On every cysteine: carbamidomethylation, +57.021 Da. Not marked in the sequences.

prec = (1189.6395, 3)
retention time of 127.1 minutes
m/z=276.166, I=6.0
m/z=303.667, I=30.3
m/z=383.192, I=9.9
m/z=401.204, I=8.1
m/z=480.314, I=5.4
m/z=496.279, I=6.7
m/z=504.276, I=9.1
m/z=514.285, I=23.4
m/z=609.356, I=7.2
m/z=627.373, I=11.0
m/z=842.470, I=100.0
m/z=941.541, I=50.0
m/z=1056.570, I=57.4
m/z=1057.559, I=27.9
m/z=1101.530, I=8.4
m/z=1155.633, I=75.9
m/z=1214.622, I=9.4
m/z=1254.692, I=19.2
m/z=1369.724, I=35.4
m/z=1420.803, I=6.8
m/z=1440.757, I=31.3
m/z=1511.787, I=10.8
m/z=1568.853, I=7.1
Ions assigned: 276.166 [y2 +TR] | 504.276 [y4 +VE] | 842.470 [y8] | 941.541 [y9 +V] | 1056.570 [y10 +D] | 1155.633 [y11 +V] | 1254.692 [y12 +V] | 1369.724 [y13 +D] | 1440.757 [y14 +A] | 1511.787 [y15 +A] | 401.204 [b4] | 514.285 [b5 +I] | 627.373 [b6 +I] | 1420.803 [b13] | 383.192 [b4-H2O] | 496.279 [b5-H2O] | 609.356 [b6-H2O]
Sequence: AESIIILPNNKNIFMAAQSAADVVDVPAAVVETR
Reliability: very likely
Modifications: none
Elemental formula: C157H260N42O50S
Monoisotopic mass: 3565.8814 Da
Precursor error: +4.3 ppm
Share of listed intensity explained: 84%
Bonds covered: 14 of 33
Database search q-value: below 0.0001
Protein match: DAK2 domain-containing protein (IGS65_006665, A0AAX1K0X4)
Residues: 386-419
Observed mass: 3565.897 Da

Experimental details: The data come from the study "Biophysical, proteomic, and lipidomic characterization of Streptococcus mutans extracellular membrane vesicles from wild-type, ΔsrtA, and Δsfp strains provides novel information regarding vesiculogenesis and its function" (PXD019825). In terms of species, the sample is from Streptococcus mutans serotype C. Sample details: material: cytoplasmic membrane; medium: Terleckyj defined medium; genotype: wild type. The peptides result from digestion with trypsin. The spectra were recorded on Q Exactive HF.